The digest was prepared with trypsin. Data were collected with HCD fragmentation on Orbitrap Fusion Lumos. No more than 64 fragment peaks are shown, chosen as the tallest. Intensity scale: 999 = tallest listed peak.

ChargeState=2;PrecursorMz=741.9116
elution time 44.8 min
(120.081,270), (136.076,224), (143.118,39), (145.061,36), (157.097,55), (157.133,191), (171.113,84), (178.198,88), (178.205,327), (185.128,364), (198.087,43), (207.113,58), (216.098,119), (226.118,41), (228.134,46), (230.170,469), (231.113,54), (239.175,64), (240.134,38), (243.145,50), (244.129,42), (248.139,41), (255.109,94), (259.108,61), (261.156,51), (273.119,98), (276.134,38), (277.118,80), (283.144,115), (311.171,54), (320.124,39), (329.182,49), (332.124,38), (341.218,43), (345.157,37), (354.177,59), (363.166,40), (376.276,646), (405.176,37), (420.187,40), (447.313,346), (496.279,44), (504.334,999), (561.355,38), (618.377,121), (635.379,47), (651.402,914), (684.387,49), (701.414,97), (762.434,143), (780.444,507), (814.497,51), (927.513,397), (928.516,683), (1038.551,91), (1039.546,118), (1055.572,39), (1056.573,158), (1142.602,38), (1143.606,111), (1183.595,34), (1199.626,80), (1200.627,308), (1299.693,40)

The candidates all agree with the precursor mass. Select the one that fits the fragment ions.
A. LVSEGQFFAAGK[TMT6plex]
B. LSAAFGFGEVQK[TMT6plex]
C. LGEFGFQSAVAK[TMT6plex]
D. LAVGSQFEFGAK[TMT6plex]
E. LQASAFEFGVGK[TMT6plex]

Chosen: D (LAVGSQFEFGAK[TMT6plex]).

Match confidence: 99%
Peak annotations: 376.28 y1; 447.31 y2; 504.33 y3; 651.40 y4; 780.44 y5; 927.51 y6; 1055.57 y7; 1142.60 y8; 1199.63 y9; 185.13 b2; 341.22 b4; 762.43 y5-18; 1038.55 y7-17; 157.13 a2; 143.12 int AV-28; 145.06 int GS; 157.10 int VG; 171.11 int AV; 198.09 int SQ-18; 216.10 int SQ; 226.12 int VGS-18; 228.13 int AVG; 244.13 int VGS; 248.14 int QF-28; 255.11 int GSQ-18; 259.11 int FE-18; 273.12 int GSQ; 276.13 int QF; 277.12 int FE; 345.16 int SQF-18; 363.17 int SQF; 405.18 int QFE; 420.19 int GSQF; 120.08 imm F; 230.17 cleaved tag; 1039.55 y7-17 isotope